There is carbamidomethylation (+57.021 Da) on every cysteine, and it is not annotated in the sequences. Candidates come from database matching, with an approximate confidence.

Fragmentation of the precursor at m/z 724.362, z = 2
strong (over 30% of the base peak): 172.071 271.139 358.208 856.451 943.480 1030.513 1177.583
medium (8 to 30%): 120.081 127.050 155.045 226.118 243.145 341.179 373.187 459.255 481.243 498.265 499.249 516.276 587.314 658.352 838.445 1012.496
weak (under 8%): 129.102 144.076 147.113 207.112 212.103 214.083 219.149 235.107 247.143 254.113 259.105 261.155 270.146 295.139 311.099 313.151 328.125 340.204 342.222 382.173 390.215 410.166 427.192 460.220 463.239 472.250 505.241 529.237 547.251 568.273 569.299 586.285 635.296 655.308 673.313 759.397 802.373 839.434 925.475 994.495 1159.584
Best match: GNVFSSPTAAGTPNK
Confidence: 0.99
Modified residues: none
Formula: C62H98N18O22
Monoisotopic mass: 1446.7103 Da
Share of listed intensity explained: 84%
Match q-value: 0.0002
Observed mass: 1446.709 Da
Order not shown by the fragments: G1-N2
Ions assigned: 120.081 immonium F; 129.102 y1-H2O; 144.076 a2; 147.113 y1; 155.045 b2-NH3; 172.071 b2; 207.112 FS-CO internal; 212.103 PN internal; 219.149 VF-CO internal; 235.107 FS internal; 243.145 a3; 247.143 VF internal; 254.113 b3-NH3; 261.155 y2; 270.146 PTA internal; 271.139 b3; 295.139 TPN-H2O internal; 313.151 TPN internal; 341.179 y3-NH3; 358.208 y3; 459.255 y4; 463.239 y10-H2O^2; 498.265 y5-H2O; 499.249 y5-NH3; 505.241 b5; 516.276 y5; 569.299 y6-H2O; 587.314 y6; 658.352 y7; 759.397 y8; 838.445 y9-H2O; 856.451 y9; 925.475 y10-H2O; 943.480 y10; 1012.496 y11-H2O; 1030.513 y11; 1177.583 y12

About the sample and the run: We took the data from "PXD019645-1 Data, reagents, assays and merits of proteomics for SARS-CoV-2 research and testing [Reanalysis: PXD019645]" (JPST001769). The peptides come from proteins digested with trypsin. The mass spectrometer used for acquisition was Orbitrap Fusion Lumos.